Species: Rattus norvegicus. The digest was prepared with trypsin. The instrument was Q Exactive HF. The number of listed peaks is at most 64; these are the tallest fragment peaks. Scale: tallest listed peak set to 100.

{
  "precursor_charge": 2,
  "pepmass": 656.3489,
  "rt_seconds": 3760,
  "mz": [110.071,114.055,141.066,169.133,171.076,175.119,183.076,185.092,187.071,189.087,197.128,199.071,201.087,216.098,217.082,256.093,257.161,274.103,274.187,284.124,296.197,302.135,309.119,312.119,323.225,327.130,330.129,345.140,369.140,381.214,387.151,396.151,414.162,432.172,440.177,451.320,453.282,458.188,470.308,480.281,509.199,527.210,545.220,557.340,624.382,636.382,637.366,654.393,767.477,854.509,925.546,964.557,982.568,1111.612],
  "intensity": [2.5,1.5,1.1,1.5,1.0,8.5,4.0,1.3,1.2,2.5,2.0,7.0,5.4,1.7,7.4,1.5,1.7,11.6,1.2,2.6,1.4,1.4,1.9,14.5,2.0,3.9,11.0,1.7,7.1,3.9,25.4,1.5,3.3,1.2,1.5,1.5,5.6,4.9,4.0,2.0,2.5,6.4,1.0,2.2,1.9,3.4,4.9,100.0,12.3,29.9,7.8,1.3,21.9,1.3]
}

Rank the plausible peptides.
[+42.0106]-ASEGASIPSPVVR (99%)

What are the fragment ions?
m/z 114.06: b1
m/z 169.13: int PV-CO
m/z 175.12: y1
m/z 183.08: b2-H2O
m/z 185.09: int PS
m/z 187.07: int EG
m/z 189.09: int SE-CO
m/z 197.13: int PV
m/z 199.07: int SE-H2O
m/z 201.09: b2
m/z 216.10: int GAS
m/z 217.08: int SE
m/z 256.09: int SEG-H2O
m/z 257.16: y2-NH3
m/z 274.10: int SEG
m/z 274.19: y2
m/z 296.20: int PVV
m/z 302.14: a3
m/z 312.12: b3-H2O
m/z 330.13: b3
m/z 345.14: int SEGA
m/z 369.14: b4-H2O
m/z 381.21: int PSPV
m/z 387.15: b4
m/z 440.18: b5-H2O
m/z 453.28: y4-NH3
m/z 458.19: b5
m/z 470.31: y4
m/z 480.28: int PSPVV
m/z 527.21: b6-H2O
m/z 545.22: b6
m/z 557.34: y5
m/z 636.38: y6-H2O
m/z 637.37: y6-NH3
m/z 654.39: y6
m/z 767.48: y7
m/z 854.51: y8
m/z 925.55: y9
m/z 964.56: y10-H2O
m/z 982.57: y10
m/z 1111.61: y11

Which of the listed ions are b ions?
b1, b2, b3, b4, b5 and b6.

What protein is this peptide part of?
Tripartite motif-containing protein 2 (Trim2, D3ZQG6), residues 2 to 14.

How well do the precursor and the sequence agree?
Calculation gives m/z 656.3488, hence an error of +0.2 ppm.